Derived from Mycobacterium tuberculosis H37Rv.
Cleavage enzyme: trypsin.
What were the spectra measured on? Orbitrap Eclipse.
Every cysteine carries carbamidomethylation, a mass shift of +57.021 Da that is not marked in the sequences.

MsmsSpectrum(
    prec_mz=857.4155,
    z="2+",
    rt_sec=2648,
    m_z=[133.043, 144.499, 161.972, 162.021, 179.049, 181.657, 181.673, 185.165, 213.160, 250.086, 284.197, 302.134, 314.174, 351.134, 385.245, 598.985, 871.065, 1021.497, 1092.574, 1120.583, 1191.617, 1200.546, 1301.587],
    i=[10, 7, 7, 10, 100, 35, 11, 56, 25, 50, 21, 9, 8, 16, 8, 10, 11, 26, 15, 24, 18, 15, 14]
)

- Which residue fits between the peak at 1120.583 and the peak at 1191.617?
  The interval measures 71.034 and matches alanine (A), residue mass 71.037.

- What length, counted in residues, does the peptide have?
  Number of residues: 18.

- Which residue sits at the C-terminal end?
  C = cysteine.

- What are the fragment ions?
  m/z 179.049: y1 +C
m/z 250.086: y2 +A
m/z 351.134: y3 +T
m/z 1200.546: y13
m/z 1301.587: y14 +T
m/z 213.160: b2 +VI
m/z 284.197: b3 +A
m/z 1021.497: b11
m/z 1120.583: b12 +V
m/z 1191.617: b13 +A
m/z 185.165: a2
m/z 1092.574: a12
m/z 302.134: int. AET
m/z 133.043: imm. C(cam)

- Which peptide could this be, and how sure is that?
  VIAETGAGQHGVATATAC
Reliability: 0.99
Not ruled out: none close